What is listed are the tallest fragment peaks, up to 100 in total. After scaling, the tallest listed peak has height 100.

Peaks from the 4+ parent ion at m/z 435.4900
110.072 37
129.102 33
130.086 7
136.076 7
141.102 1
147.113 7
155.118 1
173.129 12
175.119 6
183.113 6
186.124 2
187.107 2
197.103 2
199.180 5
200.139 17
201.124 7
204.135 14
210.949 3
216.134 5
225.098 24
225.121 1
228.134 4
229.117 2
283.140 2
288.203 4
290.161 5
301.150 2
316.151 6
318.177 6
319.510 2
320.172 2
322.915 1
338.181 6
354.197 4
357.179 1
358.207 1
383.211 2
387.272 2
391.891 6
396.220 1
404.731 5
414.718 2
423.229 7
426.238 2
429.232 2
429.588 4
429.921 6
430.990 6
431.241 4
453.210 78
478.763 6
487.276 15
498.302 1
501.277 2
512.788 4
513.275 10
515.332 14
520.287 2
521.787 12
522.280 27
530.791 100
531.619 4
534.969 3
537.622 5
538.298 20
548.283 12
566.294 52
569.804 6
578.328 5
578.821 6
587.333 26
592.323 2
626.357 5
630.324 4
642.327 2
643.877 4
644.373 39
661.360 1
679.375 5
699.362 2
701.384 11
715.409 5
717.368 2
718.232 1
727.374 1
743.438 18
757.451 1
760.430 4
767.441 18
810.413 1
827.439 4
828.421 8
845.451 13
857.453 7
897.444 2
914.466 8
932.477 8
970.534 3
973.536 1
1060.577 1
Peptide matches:
1) HSLDLLSKERELNGK: 99%
Modifications: none
Calculated mass: 1737.9373 Da
Precursor error: -3.7 ppm
Cleavages seen: 11 of 14
Fragment matches: y1+ at 147.113, y2+ at 204.135, y3+ at 318.177, y4++ at 216.134, y7+ at 845.451, y7++ at 423.229, y8+ at 973.536, y8++ at 487.276, y9+ at 1060.577, y9++ at 530.791, y9+++ at 354.197, y10++ at 587.333, y10+++ at 391.891, y11++ at 643.877, y11+++ at 429.588, y12++ at 701.384, b2+ at 225.098, b3+ at 338.181, b4+ at 453.210, b5+ at 566.294, b6+ at 679.375, b14+++ at 531.619, y1-H2O+ at 129.102, y1-NH3+ at 130.086, y2-H2O+ at 186.124, y2-NH3+ at 187.107, y3-NH3+ at 301.150, y7-H2O+ at 827.439, y7-NH3+ at 828.421, y7-NH3++ at 414.718, y8-NH3++ at 478.763, y9-H2O++ at 521.787, y9-NH3++ at 522.280, y10-H2O++ at 578.328, y10-NH3++ at 578.821, b3-H2O+ at 320.172, b5-H2O+ at 548.283, a2+ at 197.103, a5+ at 538.298, parent-H2O++++ at 430.990, SL-CO internal at 173.129, SL-H2O internal at 183.113, LN-CO internal at 200.139, SL internal at 201.124, LN internal at 228.134, LD internal at 229.117, SLD internal at 316.151, ELN internal at 357.179, SLDL internal at 429.232, SKER internal at 501.277, RELN internal at 513.275, imm. H at 110.072, parent-H2O++++ isotope at 431.241

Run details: The sample derives from Homo sapiens. Protease for the digest: trypsin. Fragmentation | HCD.